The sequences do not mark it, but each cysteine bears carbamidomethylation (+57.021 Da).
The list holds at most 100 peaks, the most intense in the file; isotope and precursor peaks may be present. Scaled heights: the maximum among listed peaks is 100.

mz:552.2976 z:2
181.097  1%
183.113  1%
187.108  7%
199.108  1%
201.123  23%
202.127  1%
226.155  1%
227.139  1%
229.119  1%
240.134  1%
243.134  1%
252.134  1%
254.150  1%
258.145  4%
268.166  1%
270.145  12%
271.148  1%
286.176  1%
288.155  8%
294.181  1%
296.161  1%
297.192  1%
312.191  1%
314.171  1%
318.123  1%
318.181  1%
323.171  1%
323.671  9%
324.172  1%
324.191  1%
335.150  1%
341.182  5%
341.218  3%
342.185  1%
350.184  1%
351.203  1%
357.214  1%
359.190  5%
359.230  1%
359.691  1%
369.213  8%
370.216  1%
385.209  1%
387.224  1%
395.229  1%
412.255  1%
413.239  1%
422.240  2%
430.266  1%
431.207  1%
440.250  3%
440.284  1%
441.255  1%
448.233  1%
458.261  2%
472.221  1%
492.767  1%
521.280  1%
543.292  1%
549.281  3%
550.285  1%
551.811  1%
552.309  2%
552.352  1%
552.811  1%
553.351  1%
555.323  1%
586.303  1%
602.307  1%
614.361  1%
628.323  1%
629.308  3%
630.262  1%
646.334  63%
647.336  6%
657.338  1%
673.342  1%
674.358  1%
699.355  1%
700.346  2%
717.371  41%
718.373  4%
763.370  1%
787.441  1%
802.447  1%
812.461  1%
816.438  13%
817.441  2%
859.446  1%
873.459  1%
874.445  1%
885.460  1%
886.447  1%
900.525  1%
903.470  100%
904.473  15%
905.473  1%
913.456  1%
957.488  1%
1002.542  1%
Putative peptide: TVSVAPTICR, 99%
Modifications: only the fixed ones
Mass error: +0.2 ppm
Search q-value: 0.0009
Protein: NADH dehydrogenase [ubiquinone] flavoprotein 1, mitochondrial (CTHT_0040970, G0SA46)
Position in protein: 273-282
Protein's organism: Chaetomium thermophilum
Observed mass: 1102.581 Da
Specificity: one end was not made by the enzyme
Peak annotations: 181.097 (int. PT-H2O) | 183.113 (b2-H2O) | 187.108 (int. VS) | 199.108 (int. PT) | 201.123 (b2) | 202.127 (b2 isotope) | 240.134 (int. SVA-H2O) | 258.145 (int. SVA) | 268.166 (int. VAP) | 270.145 (b3-H2O) | 271.148 (b3-H2O isotope) | 286.176 (int. VSV) | 288.155 (b3) | 294.181 (int. PTI-H2O) | 312.191 (int. PTI) | 318.123 (y2-NH3) | 323.671 (y5²⁺) | 324.172 (y5²⁺ isotope) | 335.150 (y2) | 350.184 (y6-H2O²⁺) | 357.214 (int. VSVA) | 359.190 (y6²⁺) | 359.230 (a4) | 359.691 (y6²⁺ isotope) | 369.213 (b4-H2O) | 370.216 (b4-H2O isotope) | 387.224 (b4) | 430.266 (a5) | 431.207 (y3-NH3) | 440.250 (b5-H2O) | 441.255 (b5-H2O isotope) | 448.233 (y3) | 458.261 (b5) | 472.221 (int. PTIC) | 492.767 (y9-H2O²⁺) | 543.292 (precursor-H2O²⁺) | 549.281 (y4) | 550.285 (y4 isotope) | 628.323 (y5-H2O) | 629.308 (y5-NH3) | 646.334 (y5) | 647.336 (y5 isotope) | 699.355 (y6-H2O) | 700.346 (y6-NH3) | 717.371 (y6) | 718.373 (y6 isotope) | 816.438 (y7) | 817.441 (y7 isotope) | 885.460 (y8-H2O) | 886.447 (y8-NH3) | 903.470 (y8) | 904.473 (y8 isotope) | 905.473 (y8 2nd isotope) | 1002.542 (y9)

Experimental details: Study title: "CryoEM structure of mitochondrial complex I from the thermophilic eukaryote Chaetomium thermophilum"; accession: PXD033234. Species sampled: Thermochaetoides thermophila. Sample details: material: purified mitochondrial complex I. The enzyme used for digestion was trypsin. Spectra were acquired by HCD fragmentation; the instrument was Orbitrap Fusion Lumos.